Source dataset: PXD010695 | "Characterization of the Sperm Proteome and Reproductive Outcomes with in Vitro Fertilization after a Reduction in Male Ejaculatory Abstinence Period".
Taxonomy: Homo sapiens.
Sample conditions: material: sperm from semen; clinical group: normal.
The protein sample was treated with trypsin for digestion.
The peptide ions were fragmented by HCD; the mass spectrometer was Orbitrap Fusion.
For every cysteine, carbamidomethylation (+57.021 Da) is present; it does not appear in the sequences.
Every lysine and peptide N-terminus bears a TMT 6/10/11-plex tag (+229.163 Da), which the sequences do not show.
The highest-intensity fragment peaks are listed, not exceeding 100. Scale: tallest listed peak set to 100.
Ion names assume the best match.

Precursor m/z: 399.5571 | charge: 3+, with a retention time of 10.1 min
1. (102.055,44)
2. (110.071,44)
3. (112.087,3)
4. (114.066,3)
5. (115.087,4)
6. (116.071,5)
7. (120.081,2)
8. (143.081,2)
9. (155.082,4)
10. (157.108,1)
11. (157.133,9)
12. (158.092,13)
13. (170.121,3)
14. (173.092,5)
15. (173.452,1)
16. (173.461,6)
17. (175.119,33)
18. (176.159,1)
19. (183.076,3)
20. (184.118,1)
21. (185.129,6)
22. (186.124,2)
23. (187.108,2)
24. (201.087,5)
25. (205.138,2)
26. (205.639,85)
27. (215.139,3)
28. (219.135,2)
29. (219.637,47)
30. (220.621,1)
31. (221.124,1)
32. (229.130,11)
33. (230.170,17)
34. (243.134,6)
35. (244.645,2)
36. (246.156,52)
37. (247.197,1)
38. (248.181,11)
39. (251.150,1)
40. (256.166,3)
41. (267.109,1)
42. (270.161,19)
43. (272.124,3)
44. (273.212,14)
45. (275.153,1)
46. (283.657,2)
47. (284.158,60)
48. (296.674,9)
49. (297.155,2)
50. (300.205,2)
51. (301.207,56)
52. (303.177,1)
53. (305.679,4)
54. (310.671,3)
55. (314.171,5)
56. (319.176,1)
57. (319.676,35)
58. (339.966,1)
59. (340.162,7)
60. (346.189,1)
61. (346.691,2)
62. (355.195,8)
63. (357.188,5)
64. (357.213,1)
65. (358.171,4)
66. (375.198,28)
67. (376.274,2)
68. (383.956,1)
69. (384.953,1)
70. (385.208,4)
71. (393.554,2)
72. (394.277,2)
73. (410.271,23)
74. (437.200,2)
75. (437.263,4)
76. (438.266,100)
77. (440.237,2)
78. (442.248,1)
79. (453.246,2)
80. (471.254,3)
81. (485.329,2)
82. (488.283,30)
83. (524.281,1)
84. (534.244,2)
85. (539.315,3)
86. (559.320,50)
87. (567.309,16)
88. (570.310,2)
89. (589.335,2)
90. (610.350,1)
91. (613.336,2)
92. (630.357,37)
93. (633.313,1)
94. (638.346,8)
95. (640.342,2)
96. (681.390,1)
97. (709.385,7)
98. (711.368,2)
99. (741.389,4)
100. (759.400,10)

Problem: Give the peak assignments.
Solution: 175.119 y1 +R; 246.156 y2 +A; 375.198 y3 +E; 488.283 y4 +L; 244.645 y4++; 559.320 y5 +A; 630.357 y6 +A; 759.400 y7 +E; 301.207 b1 +A; 438.266 b2 +H; 219.637 b2++; 567.309 b3 +E; 284.158 b3++; 638.346 b4 +A; 319.676 b4++; 709.385 b5 +A; 355.195 b5++; 157.108 y1-H2O; 158.092 y1-NH3; 229.130 y2-NH3; 357.188 y3-H2O; 358.171 y3-NH3; 471.254 y4-NH3; 613.336 y6-NH3; 741.389 y7-H2O; 275.153 b3-H2O++; 310.671 b4-H2O++; 346.189 b5-H2O++; 273.212 a1; 410.271 a2; 539.315 a3; 610.350 a4; 681.390 a5; 393.554 p-H2O+++; 115.087 AA-CO internal; 143.081 AA internal; 157.133 AL-CO internal; 173.092 EA-CO internal; 183.076 EA-H2O internal; 185.129 AL internal; 201.087 EA internal; 215.139 LE-CO internal; 243.134 LE internal; 256.166 AAL internal; 267.109 HE internal; 272.124 EAA internal; 314.171 ALE internal; 385.208 EAAL internal; 102.055 imm. E; 110.071 imm. H; 112.087 imm. R-NH3; 230.170 intact tag

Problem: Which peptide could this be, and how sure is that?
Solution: AHEAALEAR
Chance of being right: 99%
Other possibilities: none found

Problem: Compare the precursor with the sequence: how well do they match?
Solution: Using the theoretical m/z of 399.5577, one obtains an error of -1.5 ppm.

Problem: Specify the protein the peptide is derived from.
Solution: ELKS/Rab6-interacting/CAST family member 1 (ERC1, Q8IUD2), residues 720 to 728.